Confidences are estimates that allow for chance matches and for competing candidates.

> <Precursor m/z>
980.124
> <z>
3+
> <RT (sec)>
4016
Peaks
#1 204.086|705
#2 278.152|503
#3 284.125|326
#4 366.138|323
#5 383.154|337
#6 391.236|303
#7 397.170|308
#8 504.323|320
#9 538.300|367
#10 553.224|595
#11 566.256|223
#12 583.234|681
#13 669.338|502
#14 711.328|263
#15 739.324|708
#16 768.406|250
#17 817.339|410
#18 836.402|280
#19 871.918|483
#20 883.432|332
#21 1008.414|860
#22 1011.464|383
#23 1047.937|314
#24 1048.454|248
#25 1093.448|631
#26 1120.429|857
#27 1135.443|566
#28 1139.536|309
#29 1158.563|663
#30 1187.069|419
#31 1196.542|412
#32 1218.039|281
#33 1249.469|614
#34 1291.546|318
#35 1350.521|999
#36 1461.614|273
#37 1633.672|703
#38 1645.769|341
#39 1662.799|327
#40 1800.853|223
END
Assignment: GPEGPQGPPGHQGPP(+15.99)GPDEC(+57.02)EILDIIMK - 0.80; alternatively GPEGPQGPPGHQGPPGP(+15.99)DEC(+57.02)EILDIIMK - 0.05
The fragments leave the site open.
Protein's organism: Homo sapiens; Measured neutral mass: 2937.350 Da
Fragment ions for the first candidate:
278.152 y2
391.236 y3
504.323 y4
1645.769 y14
871.918 y15 2+
1158.563 y21 2+
1187.069 y22 2+
284.125 b3
566.256 b6
1011.464 b11
1139.536 b12
1196.542 b13
1218.039 b24 2+
383.154 int(P(+15.99)GPD)

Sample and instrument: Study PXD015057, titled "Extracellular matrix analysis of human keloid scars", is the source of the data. Species: Homo sapiens. Recorded for this sample: material: dermis (de-epithelialized skin); extract: 0.5 M sodium chloride (loosely bound ECM fraction). The enzyme used for digestion was trypsin. Tandem mass spectra were obtained on Q Exactive.